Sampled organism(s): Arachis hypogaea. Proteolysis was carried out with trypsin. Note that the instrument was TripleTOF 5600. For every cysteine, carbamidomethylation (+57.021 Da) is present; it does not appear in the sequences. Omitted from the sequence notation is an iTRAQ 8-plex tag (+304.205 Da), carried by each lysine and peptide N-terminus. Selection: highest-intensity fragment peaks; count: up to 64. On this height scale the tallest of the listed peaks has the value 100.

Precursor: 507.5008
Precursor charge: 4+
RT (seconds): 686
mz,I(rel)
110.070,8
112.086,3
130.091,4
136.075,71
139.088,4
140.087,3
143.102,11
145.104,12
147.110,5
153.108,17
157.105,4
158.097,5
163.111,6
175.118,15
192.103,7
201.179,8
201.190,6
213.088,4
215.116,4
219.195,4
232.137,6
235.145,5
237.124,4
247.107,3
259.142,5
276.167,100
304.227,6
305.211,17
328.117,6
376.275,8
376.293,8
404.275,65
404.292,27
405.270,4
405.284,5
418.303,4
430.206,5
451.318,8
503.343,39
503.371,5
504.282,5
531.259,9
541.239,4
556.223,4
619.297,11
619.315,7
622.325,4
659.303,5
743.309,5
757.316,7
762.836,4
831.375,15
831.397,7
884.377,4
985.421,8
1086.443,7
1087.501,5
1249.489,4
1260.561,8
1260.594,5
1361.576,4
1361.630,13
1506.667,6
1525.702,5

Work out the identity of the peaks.
m/z 175.118: y1
m/z 276.167: y2
m/z 504.282: y4
m/z 619.297: y5
m/z 831.375: y7
m/z 1260.594: y11
m/z 1361.630: y12
m/z 762.836: y13^2
m/z 404.275: b1
m/z 503.343: b2
m/z 259.142: y2-NH3
m/z 1506.667: y13-H2O
m/z 376.293: a1
m/z 556.223: int(PDDLD)
m/z 112.086: immonium R-NH3
m/z 136.075: immonium Y
m/z 305.211: tag ion

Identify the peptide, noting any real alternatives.
VVYTTGRDPDDLDTR
Assignment confidence: confident, 99%
Other contenders: -

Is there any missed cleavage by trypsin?
1 found, after R7.